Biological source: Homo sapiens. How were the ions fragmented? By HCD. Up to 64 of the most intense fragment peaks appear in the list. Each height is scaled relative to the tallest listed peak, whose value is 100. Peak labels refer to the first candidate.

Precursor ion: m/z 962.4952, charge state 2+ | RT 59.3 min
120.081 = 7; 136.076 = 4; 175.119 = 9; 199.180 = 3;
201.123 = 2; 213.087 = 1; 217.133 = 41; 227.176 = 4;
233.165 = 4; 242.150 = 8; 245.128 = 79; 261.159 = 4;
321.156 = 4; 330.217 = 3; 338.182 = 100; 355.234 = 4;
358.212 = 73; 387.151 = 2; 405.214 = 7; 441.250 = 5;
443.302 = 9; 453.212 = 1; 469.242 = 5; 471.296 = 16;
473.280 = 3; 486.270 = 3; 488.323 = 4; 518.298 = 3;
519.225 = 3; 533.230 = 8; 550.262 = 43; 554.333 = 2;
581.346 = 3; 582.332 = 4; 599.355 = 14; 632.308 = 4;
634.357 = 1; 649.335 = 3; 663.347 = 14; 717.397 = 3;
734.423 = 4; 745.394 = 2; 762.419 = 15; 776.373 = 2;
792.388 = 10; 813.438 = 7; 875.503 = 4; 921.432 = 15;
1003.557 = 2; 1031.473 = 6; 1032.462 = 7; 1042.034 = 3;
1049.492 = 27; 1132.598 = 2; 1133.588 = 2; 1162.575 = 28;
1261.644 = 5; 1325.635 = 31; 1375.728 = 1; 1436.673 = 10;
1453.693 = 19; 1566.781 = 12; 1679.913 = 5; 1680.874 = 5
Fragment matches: 175.119 is y1+ +R, 338.182 is y2+ +Y, 453.212 is y3+ +N[+0.9840], 550.262 is y4+ +P, 663.347 is y5+ +I, 792.388 is y6+ +E, 921.432 is y7+ +E, 1049.492 is y8+ +Q, 1162.575 is y9+ +I, 1325.635 is y10+ +Y, 1453.693 is y11+ +Q, 1566.781 is y12+ +L, 245.128 is b2+ +PF, 358.212 is b3+ +L, 471.296 is b4+ +L, 599.355 is b5+ +Q, 762.419 is b6+ +Y, 875.503 is b7+ +I, 1003.557 is b8+ +Q, 1132.598 is b9+ +E, 1261.644 is b10+ +E, 321.156 is y2-NH3+, 533.230 is y4-NH3+, 1031.473 is y8-H2O+, 1032.462 is y8-NH3+, 1436.673 is y11-NH3+, 581.346 is b5-H2O+, 582.332 is b5-NH3+, 745.394 is b6-NH3+, 217.133 is a2+, 330.217 is a3+, 443.302 is a4+, 734.423 is a6+, 199.180 is internal-LL-CO, 213.087 is internal-PN[+0.9840], 227.176 is internal-LL, 233.165 is internal-FL-CO, 242.150 is internal-LQ, 261.159 is internal-FL, 355.234 is internal-LLQ, 387.151 is internal-QEE, 405.214 is internal-LQY, 518.298 is internal-LLQY, 120.081 is imm(F), 136.076 is imm(Y)
Rank 1: PFLLQYIQEEIPN[+0.9840]YR
Probability correct: 0.99
Other candidates: none
Monoisotopic mass: 1922.9778 Da | Precursor error: -1.0 ppm | Share of listed intensity explained: 91% | Species: Homo sapiens